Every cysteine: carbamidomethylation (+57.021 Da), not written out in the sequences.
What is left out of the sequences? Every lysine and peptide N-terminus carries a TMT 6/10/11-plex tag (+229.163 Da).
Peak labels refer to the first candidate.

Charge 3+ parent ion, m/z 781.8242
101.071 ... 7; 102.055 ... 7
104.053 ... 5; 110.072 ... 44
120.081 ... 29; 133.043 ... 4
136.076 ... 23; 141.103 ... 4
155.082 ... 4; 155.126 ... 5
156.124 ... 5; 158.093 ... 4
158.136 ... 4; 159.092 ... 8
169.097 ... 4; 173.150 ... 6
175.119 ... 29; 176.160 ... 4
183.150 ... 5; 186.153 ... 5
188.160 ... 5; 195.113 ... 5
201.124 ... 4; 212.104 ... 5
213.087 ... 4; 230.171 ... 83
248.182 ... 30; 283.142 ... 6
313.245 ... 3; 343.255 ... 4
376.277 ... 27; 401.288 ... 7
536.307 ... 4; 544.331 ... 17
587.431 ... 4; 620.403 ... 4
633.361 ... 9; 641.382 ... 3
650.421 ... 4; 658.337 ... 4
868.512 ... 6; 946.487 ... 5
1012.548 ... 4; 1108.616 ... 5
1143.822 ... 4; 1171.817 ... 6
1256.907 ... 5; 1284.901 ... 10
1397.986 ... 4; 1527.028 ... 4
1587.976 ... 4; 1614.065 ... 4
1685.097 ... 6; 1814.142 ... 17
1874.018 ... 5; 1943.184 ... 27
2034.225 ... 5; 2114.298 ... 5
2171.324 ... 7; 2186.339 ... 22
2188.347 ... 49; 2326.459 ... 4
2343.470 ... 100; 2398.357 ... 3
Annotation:
175.119 → y1
401.288 → y3
946.487 → y8
587.431 → b1
1171.817 → b4
1284.901 → b5
1397.986 → b6
1527.028 → b7
1614.065 → b8
1685.097 → b9
1814.142 → b10
1943.184 → b11
158.093 → y1-NH3
1143.822 → a4
1256.907 → a5
2343.470 → p
102.055 → imm E
230.171 → whole tag
Candidate peptides:
* KLNKLIESAEELIR: 99%
Chemical formula: C97[13C]12H190N23[15N]3O29; Monoisotopic mass: 2342.4506 Da; Precursor mass error: +0.1 ppm; Share of listed intensity explained: 43%; Source protein: DnaJ homolog subfamily C member 3 (DNAJC3, Q13217); Taxon: Homo sapiens; Neutral mass: 2342.451 Da

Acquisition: Species: Homo sapiens. Recorded for this sample: strain: iPSC line with NKX2-1 GFP and SFTPC tdTomato reporters; material: iPSC-derived alveolar epithelial type 2 cells; genotype: doxycycline-inducible KRAS G12D in AAVS1; extract: whole proteome; tmt mix: doxycycline vs vehicle. Protease: trypsin. The spectra were recorded on Q Exactive HF-X. The software merged each recognised isotope cluster into one peak at charge 1.